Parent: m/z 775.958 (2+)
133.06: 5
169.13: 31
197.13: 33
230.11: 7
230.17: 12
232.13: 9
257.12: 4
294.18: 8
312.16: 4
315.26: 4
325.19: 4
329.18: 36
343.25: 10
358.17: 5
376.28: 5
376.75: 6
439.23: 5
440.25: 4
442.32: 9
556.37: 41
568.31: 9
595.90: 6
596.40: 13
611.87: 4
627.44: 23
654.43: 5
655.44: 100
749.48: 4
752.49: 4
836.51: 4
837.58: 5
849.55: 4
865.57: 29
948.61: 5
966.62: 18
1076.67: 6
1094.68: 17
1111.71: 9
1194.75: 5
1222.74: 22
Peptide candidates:
1. [+229.1629]-LVNVPLTQQPVN (0.99)
Modified residues: a TMT 6/10/11-plex tag on the N-terminus
Backbone bonds with an ion: 11 of 11
Organism: Chlamydomonas reinhardtii
Measured neutral mass: 1549.901 Da
What each peak is: 133.06: y(1), 169.13: int. VP-CO, 197.13: int. VP, 230.11: int. TQ, 230.17: cleaved tag, 232.13: y(2), 257.12: int. QQ, 312.16: y(3)-NH3, 315.26: a(1), 325.19: int. QPV, 329.18: y(3), 343.25: b(1), 358.17: int. TQQ, 439.23: y(4)-H2O, 440.25: int. PLTQ, 442.32: b(2), 556.37: b(3), 568.31: int. PLTQQ, 627.44: a(4), 655.44: b(4), 752.49: b(5), 837.58: a(6), 865.57: b(6), 948.61: b(7)-H2O, 966.62: b(7), 1076.67: b(8)-H2O, 1094.68: b(8), 1194.75: a(9), 1222.74: b(9)

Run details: Source organism: Chlamydomonas reinhardtii. Sample details: material: extracellular vesicles from culture medium. The enzyme used for digestion was trypsin. Run on Orbitrap Fusion, fragmented with HCD.